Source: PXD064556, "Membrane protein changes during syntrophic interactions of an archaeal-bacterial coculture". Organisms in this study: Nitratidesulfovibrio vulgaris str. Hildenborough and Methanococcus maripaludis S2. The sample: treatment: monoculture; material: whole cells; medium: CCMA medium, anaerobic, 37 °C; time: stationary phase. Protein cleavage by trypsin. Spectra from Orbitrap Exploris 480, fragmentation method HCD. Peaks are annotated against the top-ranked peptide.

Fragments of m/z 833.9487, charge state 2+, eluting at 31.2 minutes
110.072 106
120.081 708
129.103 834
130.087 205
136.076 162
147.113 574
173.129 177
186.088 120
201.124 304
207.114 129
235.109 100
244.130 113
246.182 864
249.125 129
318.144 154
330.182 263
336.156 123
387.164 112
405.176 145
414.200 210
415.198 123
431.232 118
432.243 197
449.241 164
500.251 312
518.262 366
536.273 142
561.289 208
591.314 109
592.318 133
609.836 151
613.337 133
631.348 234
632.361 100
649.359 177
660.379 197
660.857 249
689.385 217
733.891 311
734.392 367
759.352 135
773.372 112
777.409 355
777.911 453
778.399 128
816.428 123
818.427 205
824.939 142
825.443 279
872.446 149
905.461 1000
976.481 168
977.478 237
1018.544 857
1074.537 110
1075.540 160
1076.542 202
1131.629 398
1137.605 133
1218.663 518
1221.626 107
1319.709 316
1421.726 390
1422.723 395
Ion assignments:
120.08,Imm-F
129.10,y1-H2O+
130.09,y1-NH3+
147.11,y1+
173.13,a2+
201.12,b2+
207.11,int SF-CO
235.11,int SF
246.18,y2+
249.13,int FT
318.14,int SFT-H2O
330.18,b3-H2O+
336.16,int SFT
431.23,b4-H2O+
432.24,y4+
449.24,b4+
518.26,b5-H2O+
536.27,b5+
561.29,y5+
609.84,y11++
631.35,b6-H2O+
649.36,b6+
689.39,y6+
733.89,y13++
734.39,y13++ M+1
777.41,y14++
777.91,y14++ M+1
818.43,y7+
824.94,prec-H2O++
825.44,prec-NH3++
905.46,y8+
1018.54,y9+
1131.63,y10+
1218.66,y11+
1319.71,y12+
1421.73,b13+
1422.72,b13+ M+1
Top hit: ISFTSLLSEKEADVK (0.99)
PTMs: none; Precursor error: +0.2 ppm; Backbone bonds with an ion: 13 of 14; From protein: HTH cro/C1-type domain-containing protein (MMP0209, Q6M0R0); Taxon: Methanococcus maripaludis; Neutral mass: 1665.883 Da; Stretches of unproven order: A12-D13